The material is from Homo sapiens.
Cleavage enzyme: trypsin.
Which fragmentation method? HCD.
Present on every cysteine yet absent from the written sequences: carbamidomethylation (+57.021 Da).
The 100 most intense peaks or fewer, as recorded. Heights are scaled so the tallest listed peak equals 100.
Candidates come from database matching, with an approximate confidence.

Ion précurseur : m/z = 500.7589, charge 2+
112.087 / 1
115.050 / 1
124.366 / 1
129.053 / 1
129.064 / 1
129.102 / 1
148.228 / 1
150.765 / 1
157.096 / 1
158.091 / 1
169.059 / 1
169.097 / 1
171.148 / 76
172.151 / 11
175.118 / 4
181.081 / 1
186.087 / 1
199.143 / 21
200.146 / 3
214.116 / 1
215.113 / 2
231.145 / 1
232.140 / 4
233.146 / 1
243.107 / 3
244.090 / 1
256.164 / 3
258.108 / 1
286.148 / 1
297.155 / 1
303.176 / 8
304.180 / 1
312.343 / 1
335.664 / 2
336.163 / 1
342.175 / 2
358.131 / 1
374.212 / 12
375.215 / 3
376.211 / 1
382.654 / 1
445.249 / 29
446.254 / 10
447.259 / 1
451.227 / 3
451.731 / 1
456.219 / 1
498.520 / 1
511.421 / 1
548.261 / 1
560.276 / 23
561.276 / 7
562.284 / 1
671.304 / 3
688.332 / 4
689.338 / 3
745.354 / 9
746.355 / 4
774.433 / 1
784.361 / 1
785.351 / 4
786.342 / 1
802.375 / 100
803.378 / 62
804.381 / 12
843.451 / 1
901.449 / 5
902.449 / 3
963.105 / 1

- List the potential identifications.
  1. VVGGQDAAAGR - 0.99

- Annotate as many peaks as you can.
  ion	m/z
imm. R-NH3	112.087
int GG	115.050
int AG	129.064
int VG-CO	129.102
int VG	157.096
y(1)-NH3	158.091
a(2)	171.148
a(2) iso1	172.151
y(1)	175.118
int GQ	186.087
b(2)	199.143
b(2) iso1	200.146
int VGG	214.116
y(2)-NH3	215.113
y(2)	232.140
y(2) iso1	233.146
int GGQ	243.107
int QD	244.090
b(3)	256.164
int DAA	258.108
y(3)-NH3	286.148
y(3)	303.176
y(3) iso1	304.180
y(7)-H2O^2	335.664
y(7)-H2O^2 iso1	336.163
int VGGQ	342.175
int GGQD	358.131
y(4)	374.212
y(4) iso1	375.215
y(5)	445.249
y(5) iso1	446.254
y(5) iso2	447.259
y(10)^2	451.227
y(10)^2 iso1	451.731
y(6)	560.276
y(6) iso1	561.276
y(6) iso2	562.284
y(7)-NH3	671.304
y(7)	688.332
y(7) iso1	689.338
y(8)	745.354
y(8) iso1	746.355
y(9)-H2O	784.361
y(9)-NH3	785.351
y(9)	802.375
y(9) iso1	803.378
y(9) iso2	804.381
y(10)	901.449
y(10) iso1	902.449